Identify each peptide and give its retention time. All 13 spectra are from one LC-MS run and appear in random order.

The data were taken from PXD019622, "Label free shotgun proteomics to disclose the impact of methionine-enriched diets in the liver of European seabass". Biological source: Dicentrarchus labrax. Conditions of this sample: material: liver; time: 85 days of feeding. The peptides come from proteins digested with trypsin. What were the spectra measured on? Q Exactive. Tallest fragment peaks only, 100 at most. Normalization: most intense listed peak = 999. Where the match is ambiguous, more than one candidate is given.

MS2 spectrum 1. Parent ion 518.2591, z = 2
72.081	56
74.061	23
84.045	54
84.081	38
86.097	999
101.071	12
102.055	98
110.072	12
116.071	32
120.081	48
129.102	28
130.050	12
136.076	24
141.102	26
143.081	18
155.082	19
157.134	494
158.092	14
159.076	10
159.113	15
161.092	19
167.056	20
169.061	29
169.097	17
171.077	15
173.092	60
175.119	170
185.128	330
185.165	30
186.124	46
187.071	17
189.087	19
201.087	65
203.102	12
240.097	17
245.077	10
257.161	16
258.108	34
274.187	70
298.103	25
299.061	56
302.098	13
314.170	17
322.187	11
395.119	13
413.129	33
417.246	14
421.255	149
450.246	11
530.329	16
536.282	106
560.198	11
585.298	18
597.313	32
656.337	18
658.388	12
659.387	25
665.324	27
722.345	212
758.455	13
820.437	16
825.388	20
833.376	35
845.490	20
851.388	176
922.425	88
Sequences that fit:
- LAEGEDFVR, 0.99
Peak identities: 175.119 y1, 274.187 y2, 421.255 y3, 536.282 y4, 665.324 y5, 722.345 y6, 851.388 y7, 922.425 y8, 185.128 b2, 314.170 b3, 158.092 y1-NH3, 257.161 y2-NH3, 833.376 y7-H2O, 157.134 a2, 159.076 int EG-CO, 169.061 int EG-H2O, 173.092 int AE-CO, 187.071 int EG, 201.087 int AE, 240.097 int AEG-H2O, 245.077 int ED, 258.108 int AEG, 302.098 int GED, 72.081 immonium V, 84.045 immonium E-H2O, 86.097 immonium L/I, 102.055 immonium E, 120.081 immonium F
Retention time: 46.5 min

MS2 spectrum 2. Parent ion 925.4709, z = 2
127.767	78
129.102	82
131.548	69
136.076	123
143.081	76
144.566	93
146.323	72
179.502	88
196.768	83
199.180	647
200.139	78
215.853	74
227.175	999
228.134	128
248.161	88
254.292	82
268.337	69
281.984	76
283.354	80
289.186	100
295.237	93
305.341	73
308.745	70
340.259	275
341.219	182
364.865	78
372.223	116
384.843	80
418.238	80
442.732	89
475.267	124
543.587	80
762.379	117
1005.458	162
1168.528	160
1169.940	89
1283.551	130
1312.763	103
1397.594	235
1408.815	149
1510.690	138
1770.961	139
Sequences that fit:
- LIILNDYDQASEWAAK, 0.99
Peak identities: 289.186 y3, 475.267 y4, 762.379 y7, 1005.458 y9, 1168.528 y10, 1283.551 y11, 1397.594 y12, 1510.690 y13, 227.175 b2, 340.259 b3, 129.102 y1-H2O, 200.139 y2-H2O, 199.180 a2, 143.081 int AA, 228.134 int LN, 341.219 int ILN, 136.076 immonium Y
Retention time: 113.4 min

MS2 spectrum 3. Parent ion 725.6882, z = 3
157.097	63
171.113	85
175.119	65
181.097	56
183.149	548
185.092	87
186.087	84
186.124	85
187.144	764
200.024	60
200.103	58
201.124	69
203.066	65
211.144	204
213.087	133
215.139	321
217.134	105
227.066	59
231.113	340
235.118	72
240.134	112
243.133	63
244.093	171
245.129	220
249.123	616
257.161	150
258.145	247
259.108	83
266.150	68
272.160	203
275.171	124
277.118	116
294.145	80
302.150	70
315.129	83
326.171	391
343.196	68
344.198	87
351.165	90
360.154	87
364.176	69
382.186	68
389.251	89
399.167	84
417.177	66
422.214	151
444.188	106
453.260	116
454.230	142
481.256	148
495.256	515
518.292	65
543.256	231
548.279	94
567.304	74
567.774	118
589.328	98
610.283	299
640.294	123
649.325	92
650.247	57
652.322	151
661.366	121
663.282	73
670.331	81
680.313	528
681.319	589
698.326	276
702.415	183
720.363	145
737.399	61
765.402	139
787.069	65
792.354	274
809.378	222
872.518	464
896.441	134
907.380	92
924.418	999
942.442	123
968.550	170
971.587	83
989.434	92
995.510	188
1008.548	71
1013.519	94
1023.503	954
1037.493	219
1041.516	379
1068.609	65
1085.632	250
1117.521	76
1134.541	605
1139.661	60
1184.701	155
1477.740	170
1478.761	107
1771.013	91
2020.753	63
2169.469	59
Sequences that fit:
- EFANVHPFVPLDQADGYQK, 0.99
Peak identities: 275.171 y2, 495.256 y4, 610.283 y5, 681.319 y6, 809.378 y7, 1037.493 y9, 1134.541 y10, 567.774 y10^2, 1477.740 y13, 1023.503 y18^2, 277.118 b2, 698.326 b6, 942.442 b8, 1041.516 b9, 257.161 y2-H2O, 258.145 y2-NH3, 792.354 y7-NH3, 907.380 y8-NH3, 1117.521 y10-NH3, 259.108 b2-H2O, 444.188 b4-H2O, 543.256 b5-H2O, 680.313 b6-H2O, 249.123 a2, 670.331 a6, 1013.519 a9, 183.149 int PL-CO, 186.087 int AN, 200.103 int QA, 211.144 int PL, 217.134 int PF-CO, 235.118 int HP, 244.093 int DQ, 245.129 int PF, 315.129 int DQA, 326.171 int PLD, 344.198 int PFV, 382.186 int HPF, 422.214 int ANVH, 454.230 int PLDQ, 481.256 int VHPF, 640.294 int PLDQAD
Likely interfering peptide: TLGLSDSGEEVNVGILAEGGKK [z=3] - 215.139 b2, 272.160 b3, 389.251 y4, 518.292 y5, 589.328 y6, 702.415 y7, 872.518 y9, 971.587 y10, 1085.632 y11, 1184.701 y12
Retention time: 90.9 min

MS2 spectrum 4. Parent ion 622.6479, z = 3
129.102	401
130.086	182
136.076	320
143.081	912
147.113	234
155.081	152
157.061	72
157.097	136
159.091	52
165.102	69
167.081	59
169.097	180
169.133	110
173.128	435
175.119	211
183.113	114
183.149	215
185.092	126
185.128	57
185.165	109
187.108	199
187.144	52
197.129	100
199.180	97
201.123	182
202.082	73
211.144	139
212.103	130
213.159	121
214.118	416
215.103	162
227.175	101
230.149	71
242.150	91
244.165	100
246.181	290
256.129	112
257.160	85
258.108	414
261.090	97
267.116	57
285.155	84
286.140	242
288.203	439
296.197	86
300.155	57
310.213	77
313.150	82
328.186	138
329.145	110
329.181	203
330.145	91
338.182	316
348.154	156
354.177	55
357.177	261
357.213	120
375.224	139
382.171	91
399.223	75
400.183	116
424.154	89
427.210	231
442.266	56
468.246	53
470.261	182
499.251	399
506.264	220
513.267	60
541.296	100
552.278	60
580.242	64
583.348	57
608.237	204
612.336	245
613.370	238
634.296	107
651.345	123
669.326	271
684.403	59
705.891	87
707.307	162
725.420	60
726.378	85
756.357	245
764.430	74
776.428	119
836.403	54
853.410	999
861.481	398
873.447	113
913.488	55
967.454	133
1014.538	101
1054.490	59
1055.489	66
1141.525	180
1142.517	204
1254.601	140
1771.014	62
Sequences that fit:
- AAAADVILSSNPSYMEVK, 0.99
Peak identities: 147.113 y1, 246.181 y2, 375.224 y3, 506.264 y4, 669.326 y5, 756.357 y6, 853.410 y7, 427.210 y7^2, 967.454 y8, 1054.490 y9, 1141.525 y10, 1254.601 y11, 143.081 b2, 214.118 b3, 285.155 b4, 400.183 b5, 499.251 b6, 612.336 b7, 725.420 b8, 129.102 y1-H2O, 130.086 y1-NH3, 357.213 y3-H2O, 382.171 b5-H2O, 257.160 a4, 258.108 int AAD, 286.140 int ADV, 328.186 int DVI, 329.145 int AAAD, 330.145 int PSY-H2O, 348.154 int PSY, 357.177 int AADV, 399.223 int ADVI, 424.154 int YME, 608.237 int PSYME, 707.307 int PSYMEV, 136.076 immonium Y, 1055.489 y9 13C
Retention time: 95.1 min

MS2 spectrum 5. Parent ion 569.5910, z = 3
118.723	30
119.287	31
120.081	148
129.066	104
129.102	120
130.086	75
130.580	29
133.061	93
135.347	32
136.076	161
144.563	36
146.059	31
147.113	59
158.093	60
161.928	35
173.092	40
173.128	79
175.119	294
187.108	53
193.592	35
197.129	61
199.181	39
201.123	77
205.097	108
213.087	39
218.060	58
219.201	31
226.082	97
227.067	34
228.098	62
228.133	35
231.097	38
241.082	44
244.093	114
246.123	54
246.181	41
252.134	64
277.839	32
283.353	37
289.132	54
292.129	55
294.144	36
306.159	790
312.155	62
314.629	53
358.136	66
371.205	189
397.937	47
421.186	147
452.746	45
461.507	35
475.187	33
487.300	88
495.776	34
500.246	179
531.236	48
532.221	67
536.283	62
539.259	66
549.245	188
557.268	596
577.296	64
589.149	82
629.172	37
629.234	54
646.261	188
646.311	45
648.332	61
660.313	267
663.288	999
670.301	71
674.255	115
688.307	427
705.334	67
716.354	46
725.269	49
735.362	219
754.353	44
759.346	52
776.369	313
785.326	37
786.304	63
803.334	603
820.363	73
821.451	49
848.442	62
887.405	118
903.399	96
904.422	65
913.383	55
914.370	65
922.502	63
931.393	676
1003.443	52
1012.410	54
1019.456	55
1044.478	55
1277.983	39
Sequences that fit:
- RVDEGMDQINQDMR, 0.99
Peak identities: 175.119 y1, 306.159 y2, 421.186 y3, 549.245 y4, 663.288 y5, 776.369 y6, 904.422 y7, 1019.456 y8, 371.205 b3, 500.246 b4, 557.268 b5, 688.307 b6, 803.334 b7, 931.393 b8, 1044.478 b9, 158.093 y1-NH3, 289.132 y2-NH3, 531.236 y4-H2O, 532.221 y4-NH3, 646.261 y5-NH3, 759.346 y6-NH3, 887.405 y7-NH3, 120.081 b2-NH3^2, 539.259 b5-H2O, 670.301 b6-H2O, 785.326 b7-H2O, 786.304 b7-NH3, 913.383 b8-H2O, 914.370 b8-NH3, 660.313 a6, 903.399 a8, 228.133 int IN, 244.093 int DQ, 358.136 int NQD
Retention time: 46.2 min

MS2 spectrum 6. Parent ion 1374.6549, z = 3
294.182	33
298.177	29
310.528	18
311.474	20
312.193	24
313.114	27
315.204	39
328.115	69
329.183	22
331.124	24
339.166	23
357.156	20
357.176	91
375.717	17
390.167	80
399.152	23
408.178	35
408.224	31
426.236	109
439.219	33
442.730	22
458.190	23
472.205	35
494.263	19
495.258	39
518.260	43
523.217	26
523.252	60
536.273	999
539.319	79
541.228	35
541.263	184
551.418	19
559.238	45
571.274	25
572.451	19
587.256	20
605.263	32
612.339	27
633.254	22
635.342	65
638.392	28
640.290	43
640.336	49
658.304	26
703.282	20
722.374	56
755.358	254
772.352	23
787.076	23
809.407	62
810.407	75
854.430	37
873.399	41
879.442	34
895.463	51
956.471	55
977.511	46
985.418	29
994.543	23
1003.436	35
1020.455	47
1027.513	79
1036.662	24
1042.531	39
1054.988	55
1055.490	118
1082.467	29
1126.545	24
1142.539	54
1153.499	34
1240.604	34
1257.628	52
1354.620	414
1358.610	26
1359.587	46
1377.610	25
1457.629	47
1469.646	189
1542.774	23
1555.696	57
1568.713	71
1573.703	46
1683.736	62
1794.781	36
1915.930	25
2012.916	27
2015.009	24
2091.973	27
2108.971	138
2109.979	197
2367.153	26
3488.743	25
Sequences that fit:
- DLQDSVNTFGANNPLTNLVPSLQDVDPDDAFSSVPYEK, 0.99
Peak identities: 439.219 y3, 536.273 y4, 635.342 y5, 722.374 y6, 809.407 y7, 956.471 y8, 1027.513 y9, 1142.539 y10, 1354.620 y12, 1469.646 y13, 1568.713 y14, 1683.736 y15, 2108.971 y19, 1054.988 y19^2, 357.176 b3, 472.205 b4, 559.238 b5, 658.304 b6, 772.352 b7, 873.399 b8, 518.260 y4-H2O, 1794.781 y16-NH3, 339.166 b3-H2O, 541.228 b5-H2O, 640.290 b6-H2O, 1003.436 b9-NH3, 1358.610 b13-H2O, 1359.587 b13-NH3, 329.183 a3, 294.182 int PLT-H2O, 298.177 int PSL, 312.193 int PLT, 313.114 int QDS-H2O, 328.115 int DPD, 331.124 int QDS, 390.167 int PYE, 399.152 int PDDA, 426.236 int NPLT, 458.190 int QDVD, 539.319 int PLTNL, 541.263 int PSLQD, 633.254 int PDDAFS, 638.392 int PLTNLV, 640.336 int PSLQDV, 1055.490 y19^2 13C, 2109.979 y19 13C
Retention time: 150.1 min

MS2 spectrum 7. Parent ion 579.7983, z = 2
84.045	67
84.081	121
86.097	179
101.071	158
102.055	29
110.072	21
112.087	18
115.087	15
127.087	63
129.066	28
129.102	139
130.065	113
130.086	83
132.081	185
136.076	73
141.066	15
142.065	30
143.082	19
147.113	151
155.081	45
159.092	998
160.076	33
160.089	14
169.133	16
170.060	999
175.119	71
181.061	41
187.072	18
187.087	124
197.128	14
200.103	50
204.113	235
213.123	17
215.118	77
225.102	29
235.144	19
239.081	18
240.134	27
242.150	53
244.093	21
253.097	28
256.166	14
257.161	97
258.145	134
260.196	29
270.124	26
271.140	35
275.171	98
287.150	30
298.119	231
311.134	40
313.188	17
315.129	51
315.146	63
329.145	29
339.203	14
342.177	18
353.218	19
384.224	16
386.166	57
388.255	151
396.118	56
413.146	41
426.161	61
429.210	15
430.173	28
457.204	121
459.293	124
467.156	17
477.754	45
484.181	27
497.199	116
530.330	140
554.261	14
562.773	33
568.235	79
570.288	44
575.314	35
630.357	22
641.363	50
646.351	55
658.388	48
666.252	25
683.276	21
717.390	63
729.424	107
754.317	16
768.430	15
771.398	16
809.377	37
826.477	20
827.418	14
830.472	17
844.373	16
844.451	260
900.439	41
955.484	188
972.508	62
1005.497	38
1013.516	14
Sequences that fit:
- WQDAQAALQK, 0.99
Peak identities: 147.113 y1, 275.171 y2, 388.255 y3, 459.293 y4, 530.330 y5, 658.388 y6, 729.424 y7, 844.451 y8, 972.508 y9, 315.146 b2, 430.173 b3, 129.102 y1-H2O, 130.086 y1-NH3, 257.161 y2-H2O, 258.145 y2-NH3, 641.363 y6-NH3, 827.418 y8-NH3, 955.484 y9-NH3, 477.754 y9-H2O^2, 298.119 b2-NH3, 413.146 b3-NH3, 484.181 b4-NH3, 683.276 b6-NH3, 754.317 b7-NH3, 287.150 a2, 115.087 int AA-CO, 143.082 int AA, 187.072 int DA, 200.103 int AQ, 242.150 int LQ, 244.093 int QD, 256.166 int AAL, 271.140 int AQA, 313.188 int ALQ, 315.129 int QDA, 342.177 int AQAA, 384.224 int QAAL, 386.166 int DAQA, 84.045 immonium Q-NH3, 84.081 immonium K-NH3, 86.097 immonium L/I, 101.071 immonium Q, 159.092 immonium W
Retention time: 39.0 min

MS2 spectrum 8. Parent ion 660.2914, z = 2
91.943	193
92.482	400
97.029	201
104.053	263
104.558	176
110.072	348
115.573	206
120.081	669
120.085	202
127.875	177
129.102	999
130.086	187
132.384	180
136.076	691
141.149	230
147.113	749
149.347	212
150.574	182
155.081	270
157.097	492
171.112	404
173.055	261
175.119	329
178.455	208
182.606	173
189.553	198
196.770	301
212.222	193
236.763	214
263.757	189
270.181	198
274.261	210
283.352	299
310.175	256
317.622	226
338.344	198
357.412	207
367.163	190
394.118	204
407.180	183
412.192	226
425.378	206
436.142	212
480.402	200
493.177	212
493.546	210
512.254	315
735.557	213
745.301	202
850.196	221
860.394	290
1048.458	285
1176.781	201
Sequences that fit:
- VGDGMNAYMAYK, 0.99
Peak identities: 147.113 y1, 310.175 y2, 512.254 y4, 860.394 y7, 1048.458 y9, 157.097 b2, 130.086 y1-NH3, 129.102 a2, 104.053 immonium M, 136.076 immonium Y
Retention time: 65.0 min

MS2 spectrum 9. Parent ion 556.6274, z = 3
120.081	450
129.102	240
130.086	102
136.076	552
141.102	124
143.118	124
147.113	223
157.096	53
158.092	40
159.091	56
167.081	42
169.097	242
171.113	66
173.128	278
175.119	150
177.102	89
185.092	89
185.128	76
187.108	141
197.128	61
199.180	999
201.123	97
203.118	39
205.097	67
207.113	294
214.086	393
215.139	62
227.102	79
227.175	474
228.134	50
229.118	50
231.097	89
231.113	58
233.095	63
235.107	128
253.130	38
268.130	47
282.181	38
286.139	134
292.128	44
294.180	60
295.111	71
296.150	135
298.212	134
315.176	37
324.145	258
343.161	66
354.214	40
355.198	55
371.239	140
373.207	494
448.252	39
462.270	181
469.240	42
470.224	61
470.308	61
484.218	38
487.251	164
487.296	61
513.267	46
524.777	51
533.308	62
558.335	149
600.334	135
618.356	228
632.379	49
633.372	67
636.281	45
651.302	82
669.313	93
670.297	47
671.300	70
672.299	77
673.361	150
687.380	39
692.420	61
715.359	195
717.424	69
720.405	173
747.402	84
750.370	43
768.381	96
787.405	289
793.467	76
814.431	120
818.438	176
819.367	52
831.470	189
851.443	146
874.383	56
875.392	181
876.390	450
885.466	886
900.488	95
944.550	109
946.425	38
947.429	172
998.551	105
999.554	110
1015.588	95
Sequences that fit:
- HWPFTVINDASRPK, 0.99
Peak identities: 147.113 y1, 487.296 y4, 558.335 y5, 673.361 y6, 787.405 y7, 900.488 y8, 999.554 y9, 324.145 b2, 669.313 b5, 768.381 b6, 129.102 y1-H2O, 130.086 y1-NH3, 651.302 b5-H2O, 750.370 b6-H2O, 296.150 a2, 120.081 immonium F, 159.091 immonium W
Retention time: 66.0 min

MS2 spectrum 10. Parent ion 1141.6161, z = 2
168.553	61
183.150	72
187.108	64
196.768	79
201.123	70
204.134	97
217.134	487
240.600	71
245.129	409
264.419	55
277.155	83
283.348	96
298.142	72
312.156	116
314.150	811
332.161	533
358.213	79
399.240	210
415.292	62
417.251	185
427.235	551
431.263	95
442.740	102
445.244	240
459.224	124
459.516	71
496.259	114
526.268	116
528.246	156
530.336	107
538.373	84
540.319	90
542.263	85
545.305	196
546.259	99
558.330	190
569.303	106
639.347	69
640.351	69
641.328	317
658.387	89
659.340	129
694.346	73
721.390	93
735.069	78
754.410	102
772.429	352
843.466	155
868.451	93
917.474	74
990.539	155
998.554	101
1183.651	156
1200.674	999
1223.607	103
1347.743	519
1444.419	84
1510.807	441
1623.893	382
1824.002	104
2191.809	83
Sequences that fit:
- DVPFSIIYFPLFANLNNLGK, 0.99
Peak identities: 204.134 y2, 431.263 y4, 545.305 y5, 658.387 y6, 843.466 y8, 990.539 y9, 1200.674 y11, 1347.743 y12, 1623.893 y14, 1824.002 y16, 312.156 b3, 459.224 b4, 546.259 b5, 659.340 b6, 772.429 b7, 1510.807 b13, 1183.651 y11-NH3, 528.246 b5-H2O, 641.328 b6-H2O, 754.410 b7-H2O, 917.474 b8-H2O, 187.108 a2, 201.123 int SI, 217.134 int PF-CO, 245.129 int PF, 277.155 int IY, 314.150 int PFS-H2O, 332.161 int PFS, 358.213 int FPL, 445.244 int PFSI, 558.330 int PFSII, 721.390 int PFSIIY
Retention time: 154.4 min

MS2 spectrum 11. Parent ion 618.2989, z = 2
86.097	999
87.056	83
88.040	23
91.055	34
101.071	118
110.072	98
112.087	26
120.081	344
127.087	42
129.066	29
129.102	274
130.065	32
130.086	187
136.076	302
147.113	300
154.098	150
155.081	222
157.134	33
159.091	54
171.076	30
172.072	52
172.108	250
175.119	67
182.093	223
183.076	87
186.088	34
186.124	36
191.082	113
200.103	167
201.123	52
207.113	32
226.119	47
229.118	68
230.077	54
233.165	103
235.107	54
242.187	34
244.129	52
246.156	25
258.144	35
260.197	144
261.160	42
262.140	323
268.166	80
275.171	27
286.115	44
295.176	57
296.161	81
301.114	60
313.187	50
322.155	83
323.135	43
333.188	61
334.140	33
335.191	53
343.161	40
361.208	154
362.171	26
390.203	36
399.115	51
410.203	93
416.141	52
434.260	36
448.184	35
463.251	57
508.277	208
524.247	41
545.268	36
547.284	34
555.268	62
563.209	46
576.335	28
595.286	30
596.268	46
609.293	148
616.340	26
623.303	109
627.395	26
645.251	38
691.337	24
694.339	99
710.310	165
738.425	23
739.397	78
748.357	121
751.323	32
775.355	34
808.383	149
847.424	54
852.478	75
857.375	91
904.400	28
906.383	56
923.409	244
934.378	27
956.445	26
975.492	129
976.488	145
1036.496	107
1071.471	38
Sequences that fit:
- QAIDNADFVDK, 0.99
Peak identities: 147.113 y1, 262.140 y2, 361.208 y3, 508.277 y4, 623.303 y5, 694.339 y6, 808.383 y7, 923.409 y8, 1036.496 y9, 200.103 b2, 313.187 b3, 129.102 y1-H2O, 130.086 y1-NH3, 244.129 y2-H2O, 906.383 y8-NH3, 545.268 y10-H2O^2, 182.093 b2-H2O, 183.076 b2-NH3, 295.176 b3-H2O, 296.161 b3-NH3, 410.203 b4-H2O, 524.247 b5-H2O, 595.286 b6-H2O, 596.268 b6-NH3, 710.310 b7-H2O, 857.375 b8-H2O, 956.445 b9-H2O, 1071.471 b10-H2O, 101.071 a1, 172.108 a2, 609.293 prec-H2O^2, 186.088 int NA, 201.123 int ID-CO, 229.118 int ID, 230.077 int DN, 301.114 int DNA, 334.140 int ADF, 343.161 int IDN, 362.171 int DFV, 416.141 int DNAD, 448.184 int NADF, 86.097 immonium L/I, 87.056 immonium N, 88.040 immonium D, 120.081 immonium F
Likely interfering peptide: GNNVLYISTQK [z=2] - 172.072 b2, 275.171 y2, 286.115 b3, 463.251 y4, 576.335 y5, 739.397 y6, 852.478 y7
Retention time: 50.1 min

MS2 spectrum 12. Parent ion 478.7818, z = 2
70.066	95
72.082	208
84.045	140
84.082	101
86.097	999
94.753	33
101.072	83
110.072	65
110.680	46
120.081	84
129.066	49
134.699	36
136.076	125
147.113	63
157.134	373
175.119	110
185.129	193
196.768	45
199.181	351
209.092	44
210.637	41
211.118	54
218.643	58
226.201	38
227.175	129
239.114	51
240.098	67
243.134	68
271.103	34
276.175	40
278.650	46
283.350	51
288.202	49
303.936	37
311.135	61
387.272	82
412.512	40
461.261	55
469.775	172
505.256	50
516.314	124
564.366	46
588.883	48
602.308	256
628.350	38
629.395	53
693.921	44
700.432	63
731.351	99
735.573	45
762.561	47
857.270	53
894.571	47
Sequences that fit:
- QQALEVIR, 0.99
Peak identities: 175.119 y1, 288.202 y2, 387.272 y3, 516.314 y4, 629.395 y5, 700.432 y6, 239.114 b2-H2O, 240.098 b2-NH3, 311.135 b3-NH3, 101.072 a1, 469.775 prec-H2O^2, 72.082 immonium V, 84.045 immonium E-H2O, 86.097 immonium L/I
Retention time: 42.3 min

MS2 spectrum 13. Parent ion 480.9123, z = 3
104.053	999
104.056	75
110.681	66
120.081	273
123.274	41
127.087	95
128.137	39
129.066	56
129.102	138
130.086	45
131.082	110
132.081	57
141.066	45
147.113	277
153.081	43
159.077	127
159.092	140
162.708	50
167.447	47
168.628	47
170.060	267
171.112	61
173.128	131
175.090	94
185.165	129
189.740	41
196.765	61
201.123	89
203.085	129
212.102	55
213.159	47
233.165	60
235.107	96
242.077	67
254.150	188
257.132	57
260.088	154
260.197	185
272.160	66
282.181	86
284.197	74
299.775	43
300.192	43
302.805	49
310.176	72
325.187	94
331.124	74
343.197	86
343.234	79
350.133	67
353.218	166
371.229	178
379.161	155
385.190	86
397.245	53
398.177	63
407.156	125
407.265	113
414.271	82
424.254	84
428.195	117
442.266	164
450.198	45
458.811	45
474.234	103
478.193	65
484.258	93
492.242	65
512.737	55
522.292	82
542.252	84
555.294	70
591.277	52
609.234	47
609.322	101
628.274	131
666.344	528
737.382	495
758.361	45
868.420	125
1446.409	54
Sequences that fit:
- ASLVAMMAGSDFIK, 0.99
Peak identities: 147.113 y1, 260.197 y2, 407.265 y3, 522.292 y4, 609.322 y5, 666.344 y6, 737.382 y7, 868.420 y8, 159.077 b2, 272.160 b3, 371.229 b4, 442.266 b5, 129.102 y1-H2O, 130.086 y1-NH3, 141.066 b2-H2O, 254.150 b3-H2O, 353.218 b4-H2O, 424.254 b5-H2O, 555.294 b6-H2O, 131.082 a2, 343.234 a4, 414.271 a5, 129.066 int AG, 171.112 int VA, 173.128 int SL-CO, 175.090 int AM-CO, 185.165 int LV-CO, 201.123 int SL, 203.085 int AM, 213.159 int LV, 242.077 int GSD-H2O, 260.088 int GSD, 282.181 int SLV-H2O, 284.197 int LVA, 300.192 int SLV, 331.124 int AGSD, 350.133 int SDF, 407.156 int GSDF, 104.053 immonium M, 120.081 immonium F
Retention time: 124.8 min